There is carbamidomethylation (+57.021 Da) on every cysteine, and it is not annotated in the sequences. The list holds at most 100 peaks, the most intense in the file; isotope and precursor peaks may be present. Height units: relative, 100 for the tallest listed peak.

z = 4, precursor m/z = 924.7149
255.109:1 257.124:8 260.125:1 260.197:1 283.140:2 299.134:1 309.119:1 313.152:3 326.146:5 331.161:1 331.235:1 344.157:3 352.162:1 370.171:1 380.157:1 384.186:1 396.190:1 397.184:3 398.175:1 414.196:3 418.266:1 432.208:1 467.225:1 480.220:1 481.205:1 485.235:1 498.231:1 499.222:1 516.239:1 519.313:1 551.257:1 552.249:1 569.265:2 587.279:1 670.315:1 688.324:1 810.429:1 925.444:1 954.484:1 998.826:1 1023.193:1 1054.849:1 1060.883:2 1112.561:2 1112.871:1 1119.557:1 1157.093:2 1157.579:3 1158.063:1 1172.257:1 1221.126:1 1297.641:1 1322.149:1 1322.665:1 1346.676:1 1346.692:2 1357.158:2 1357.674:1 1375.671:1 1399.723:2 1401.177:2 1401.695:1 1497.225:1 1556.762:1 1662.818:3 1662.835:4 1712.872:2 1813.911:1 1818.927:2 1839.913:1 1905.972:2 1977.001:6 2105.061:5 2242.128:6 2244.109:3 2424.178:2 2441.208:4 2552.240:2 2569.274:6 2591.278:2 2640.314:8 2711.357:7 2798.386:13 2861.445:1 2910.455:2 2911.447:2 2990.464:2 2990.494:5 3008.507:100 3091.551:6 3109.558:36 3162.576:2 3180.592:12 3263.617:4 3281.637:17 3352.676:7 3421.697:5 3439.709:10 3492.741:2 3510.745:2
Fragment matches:
ion	m/z
y_2 +LK	260.20
y_3 +A	331.24
y_4 +S	418.27
y_5 +T	519.31
y_8 +GYA	810.43
y_17	1662.84
y_18 +R	1818.93
y_19 +S	1905.97
y_20 +A	1977.00
y_21 +Q	2105.06
y_22 +H	2242.13
y_23^2 +A	1157.09
y_24 +Q	2441.21
y_24^2	1221.13
y_25 +Q	2569.27
y_26 +A	2640.31
y_27 +A	2711.36
y_28 +S	2798.39
y_30 +PL	3008.51
y_31 +T	3109.56
y_32 +A	3180.59
y_32^3	1060.88
y_33 +T	3281.64
y_34 +A	3352.68
y_35 +S	3439.71
y_36 +A	3510.75
b_3 +NAA	257.12
b_4 +S	344.16
b_6 +AT	516.24
b_7 +A	587.28
b_8 +T	688.32
y_22-H2O^2	1112.56
y_24-NH3	2424.18
y_25-NH3	2552.24
y_30-H2O	2990.49
y_31-H2O	3091.55
y_32-H2O	3162.58
y_33-H2O	3263.62
y_35-H2O	3421.70
y_36-H2O	3492.74
b_4-H2O	326.15
b_5-H2O	397.18
b_5-NH3	398.18
b_6-H2O	498.23
b_6-NH3	499.22
b_7-H2O	569.27
b_8-H2O	670.32
int. SAT	260.13
int. ASAT	331.16
Best match: NAASATATPLSAAQQAHQASRPPATPTSNSGYATSALK
ID confidence: near certain, 99%
Molecular formula: C155H251N49O56; Theoretical neutral mass: 3694.8299 Da; Precursor mass error: +0.2 ppm; Explained intensity: 83%; Residues the ladder does not order: N1-A2, P9-L10, P22-S30, G31-A33, L37-K38

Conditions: Sample source (organism): Verticillium dahliae JR2. Conditions of this sample: strain: JR2; material: mycelium; medium: simulated xylem medium; time: 2 days; extract: GFP pull-down eluate. The proteins were cleaved with trypsin. The mass spectrometer was Q Exactive HF. Processing: isotope clusters collapsed and converted to charge 1; other peaks left as measured.